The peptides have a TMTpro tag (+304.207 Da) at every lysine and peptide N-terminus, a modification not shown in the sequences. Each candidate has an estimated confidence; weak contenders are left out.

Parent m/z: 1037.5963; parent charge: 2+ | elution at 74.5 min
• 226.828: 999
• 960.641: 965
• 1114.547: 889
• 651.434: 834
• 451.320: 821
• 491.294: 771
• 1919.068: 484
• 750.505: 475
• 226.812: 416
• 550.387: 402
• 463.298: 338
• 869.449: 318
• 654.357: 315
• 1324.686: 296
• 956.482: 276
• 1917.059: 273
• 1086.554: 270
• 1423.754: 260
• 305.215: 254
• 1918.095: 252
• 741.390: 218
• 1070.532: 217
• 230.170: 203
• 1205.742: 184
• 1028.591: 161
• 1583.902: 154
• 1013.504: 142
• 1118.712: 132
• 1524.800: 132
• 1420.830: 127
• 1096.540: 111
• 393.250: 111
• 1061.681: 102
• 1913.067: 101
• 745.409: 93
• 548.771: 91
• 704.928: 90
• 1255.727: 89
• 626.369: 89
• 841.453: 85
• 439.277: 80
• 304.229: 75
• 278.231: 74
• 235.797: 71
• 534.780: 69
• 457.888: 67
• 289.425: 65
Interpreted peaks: intact tag (305.215); y1 (451.320); a1 (463.298); b1 (491.294); y2 (550.387); y3 (651.434); b2 (654.357); b3 (741.390); y4 (750.505); a4 (841.453); b4 (869.449); b5 (956.482); y6 (960.641); b6 (1013.504); precursor-18^2 (1028.591); y7 (1061.681); a7 (1086.554); b7-18 (1096.540); b7 (1114.547); y8 (1118.712); y9 (1205.742); b9 (1324.686); y11 (1420.830); b10 (1423.754); b11 (1524.800); y12 (1583.902)
Top hit: WYSQSGTPIVTVK
Posterior probability: 0.99
Calculated monoisotopic mass: 2073.1756 Da; Precursor mass error: +1.2 ppm; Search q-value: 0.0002; Precursor neutral mass: 2073.178 Da; Stretches of unproven order: P8-I9

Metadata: Proteolysis was carried out with trypsin. Spectrometer: Orbitrap Fusion Lumos.